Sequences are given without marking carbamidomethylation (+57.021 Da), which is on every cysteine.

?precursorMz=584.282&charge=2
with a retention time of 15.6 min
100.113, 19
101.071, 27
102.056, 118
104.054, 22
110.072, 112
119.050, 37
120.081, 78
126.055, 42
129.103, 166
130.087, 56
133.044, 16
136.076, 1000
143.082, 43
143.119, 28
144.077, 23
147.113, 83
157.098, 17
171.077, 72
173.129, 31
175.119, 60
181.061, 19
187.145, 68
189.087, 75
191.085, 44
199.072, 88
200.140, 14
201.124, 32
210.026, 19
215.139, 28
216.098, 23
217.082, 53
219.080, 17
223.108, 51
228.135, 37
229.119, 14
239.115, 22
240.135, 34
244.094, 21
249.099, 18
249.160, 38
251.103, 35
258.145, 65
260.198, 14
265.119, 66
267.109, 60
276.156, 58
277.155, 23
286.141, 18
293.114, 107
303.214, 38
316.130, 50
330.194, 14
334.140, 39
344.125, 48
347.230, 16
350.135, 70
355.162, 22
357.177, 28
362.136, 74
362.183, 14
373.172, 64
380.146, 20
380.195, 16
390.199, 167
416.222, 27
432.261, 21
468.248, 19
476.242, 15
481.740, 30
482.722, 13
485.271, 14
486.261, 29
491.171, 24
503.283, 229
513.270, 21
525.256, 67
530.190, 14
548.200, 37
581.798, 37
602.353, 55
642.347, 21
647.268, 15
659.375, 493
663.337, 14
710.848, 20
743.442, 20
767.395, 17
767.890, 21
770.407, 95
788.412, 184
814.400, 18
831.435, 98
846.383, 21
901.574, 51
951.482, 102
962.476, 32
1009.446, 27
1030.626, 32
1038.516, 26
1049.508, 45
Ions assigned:
y1 +K 147.113
y2 +E 276.156
y3 +N 390.199
y4 +L 503.283
y5 +V 602.353
y6 +G 659.375
y6 2+ 330.194
y7 +E 788.412
y8 +Y 951.482
y8 2+ 476.242
y9 +S 1038.516
b2 +ES 217.082
b3 +Y 380.146
y1-H2O 129.103
y1-NH3 130.087
y2-H2O 258.145
y3-NH3 373.172
y4-H2O 485.271
y4-NH3 486.261
y6-NH3 642.347
y7-H2O 770.407
b2-H2O 199.072
b3-H2O 362.136
b5-H2O 548.200
b6-H2O 647.268
a1 102.056
a2 189.087
int(GV) 157.098
int(LN-CO) 200.140
int(NE-CO) 216.098
int(SY-CO) 223.108
int(LN) 228.135
int(NE) 244.094
int(SY) 251.103
int(YE-CO) 265.119
int(EGV) 286.141
int(YE) 293.114
int(YEG) 350.135
int(LNE) 357.177
Y immonium 136.076
Suggested sequence: ESYEGVLNEK
Match probability: 0.99
Could also be: none in contention
Chemical formula: C50H78N12O20
Monoisotopic mass: 1166.5455 Da
Backbone bonds with an ion: 9 of 9
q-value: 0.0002
Taxon: Plasmodium falciparum
Measured neutral mass: 1166.549 Da

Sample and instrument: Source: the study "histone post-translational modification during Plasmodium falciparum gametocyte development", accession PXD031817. The sample was taken from Plasmodium falciparum 3D7. Conditions of this sample: strain: 3D7; material: gametocytes; extract: acid-extracted histones, in-gel digest. Proteins were subjected to digestion with trypsin. The data come from Q Exactive Plus.